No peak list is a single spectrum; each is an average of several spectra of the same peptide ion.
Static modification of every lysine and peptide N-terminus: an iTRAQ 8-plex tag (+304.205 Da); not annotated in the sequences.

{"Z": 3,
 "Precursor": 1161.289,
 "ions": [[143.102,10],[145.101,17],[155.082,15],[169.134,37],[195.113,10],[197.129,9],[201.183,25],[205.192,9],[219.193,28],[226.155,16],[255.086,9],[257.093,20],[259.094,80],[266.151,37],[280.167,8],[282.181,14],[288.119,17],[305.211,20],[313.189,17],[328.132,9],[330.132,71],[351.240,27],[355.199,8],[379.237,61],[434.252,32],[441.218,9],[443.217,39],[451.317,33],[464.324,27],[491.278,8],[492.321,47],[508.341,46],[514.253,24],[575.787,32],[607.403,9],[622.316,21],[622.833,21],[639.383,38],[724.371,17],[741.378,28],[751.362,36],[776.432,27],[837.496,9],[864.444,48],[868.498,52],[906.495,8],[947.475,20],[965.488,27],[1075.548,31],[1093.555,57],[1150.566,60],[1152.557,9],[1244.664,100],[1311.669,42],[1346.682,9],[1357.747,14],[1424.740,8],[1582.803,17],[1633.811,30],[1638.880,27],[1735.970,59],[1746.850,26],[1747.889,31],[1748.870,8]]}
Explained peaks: 1244.664 is y8, 259.094 is internal-EE, 379.237 is internal-LPPA, 1150.566 is b8, 1735.970 is y13, 1093.555 is b7, 868.498 is y13++, 864.444 is b5, 492.321 is internal-PPALL, 639.383 is y3, 169.134 is internal-PV-CO, 266.151 is internal-PPA, 751.362 is b4, 451.317 is y1, 434.252 is b1, 1075.548 is b7-H2O, 1633.811 is b13, 776.432 is y4, 1638.880 is y12, 965.488 is b6, 1746.850 is b14, 622.833 is y8++, 622.316 is b3, 947.475 is b6-H2O, 305.211 is tag ion, 288.119 is internal-TGE, 226.155 is y1++, 155.082 is internal-GP, 282.181 is internal-PAL, 1357.747 is y9, 195.113 is internal-PP, 197.129 is internal-PV, 1346.682 is b10, 355.199 is internal-GPVT, 491.278 is b2
Peptide candidates:
#1 EGMELTQGPVTGELPPALLPIEEHGMK (0.98)
Modifications: only the fixed ones
Formula: C140[13C]14H253N37[15N]2O47S2
Matched intensity: 65%
Backbone bonds with an ion: 17 of 26
Protein's organism: Escherichia coli

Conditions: The biological source of the sample is Escherichia coli. Precursor fragmentation: HCD.